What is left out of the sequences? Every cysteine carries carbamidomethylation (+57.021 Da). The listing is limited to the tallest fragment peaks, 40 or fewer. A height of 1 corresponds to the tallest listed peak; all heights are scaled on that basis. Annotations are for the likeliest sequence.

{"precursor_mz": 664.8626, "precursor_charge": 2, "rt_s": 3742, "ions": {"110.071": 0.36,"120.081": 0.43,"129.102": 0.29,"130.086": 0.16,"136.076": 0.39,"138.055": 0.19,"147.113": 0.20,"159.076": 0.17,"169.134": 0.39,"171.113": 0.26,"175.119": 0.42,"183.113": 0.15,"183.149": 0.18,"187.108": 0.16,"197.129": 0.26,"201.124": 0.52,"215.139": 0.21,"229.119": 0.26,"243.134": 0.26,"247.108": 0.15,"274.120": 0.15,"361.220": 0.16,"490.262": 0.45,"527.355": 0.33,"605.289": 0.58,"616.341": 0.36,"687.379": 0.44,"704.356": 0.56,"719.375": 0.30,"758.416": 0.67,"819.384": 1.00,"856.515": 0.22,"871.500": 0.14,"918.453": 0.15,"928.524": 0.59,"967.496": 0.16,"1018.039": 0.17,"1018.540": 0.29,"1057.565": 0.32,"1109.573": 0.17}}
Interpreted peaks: {"b2": 159.076, "y1": 175.119, "y6": 616.341, "y7": 687.379, "y8": 758.416, "y9": 871.500, "y10": 928.524, "y11": 1057.565}
Ranked matches: {"SALEGLAAGLAAER": "99%"}
PTMs: none | Calculated mass: 1327.7096 Da | Share of listed intensity explained: 25% | Bond coverage: 8 of 13 | Order not fixed by the main ion series: S1-A2, G9-E13

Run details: Protein digestion was performed with trypsin. Peptides were fragmented with HCD and the spectra were recorded on Orbitrap Exploris 480.